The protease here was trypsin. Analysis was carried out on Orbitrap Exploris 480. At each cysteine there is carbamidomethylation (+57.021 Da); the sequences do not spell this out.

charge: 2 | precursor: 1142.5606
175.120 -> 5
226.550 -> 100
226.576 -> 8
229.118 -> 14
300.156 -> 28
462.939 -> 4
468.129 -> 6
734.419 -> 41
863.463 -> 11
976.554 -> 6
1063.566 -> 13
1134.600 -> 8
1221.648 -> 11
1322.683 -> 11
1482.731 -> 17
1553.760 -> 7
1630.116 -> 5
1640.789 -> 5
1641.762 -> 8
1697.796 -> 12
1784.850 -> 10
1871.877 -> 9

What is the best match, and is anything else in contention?
DIALSSGSACTSASLEPSYVLR
Match probability: 99%
Competing matches: none

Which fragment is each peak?
734.419 y6 | 300.156 b3 | 1482.731 y13 | 229.118 b2 | 1063.566 y9 | 1697.796 y16 | 1322.683 y12 | 1221.648 y11 | 863.463 y7 | 1784.850 y17 | 1871.877 y18 | 1134.600 y10 | 1553.760 y14 | 976.554 y8 | 1640.789 y15 | 175.120 y1

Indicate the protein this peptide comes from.
cysteine desulfurase (FOMPIDRAFT_1024412, S8E6L1, Fomitopsis schrenkii), residues 398 to 419.

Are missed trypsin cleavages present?
Zero.

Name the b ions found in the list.
b2 and b3.

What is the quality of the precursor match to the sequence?
The error is +0.6 ppm relative to the theoretical m/z of 1142.5599.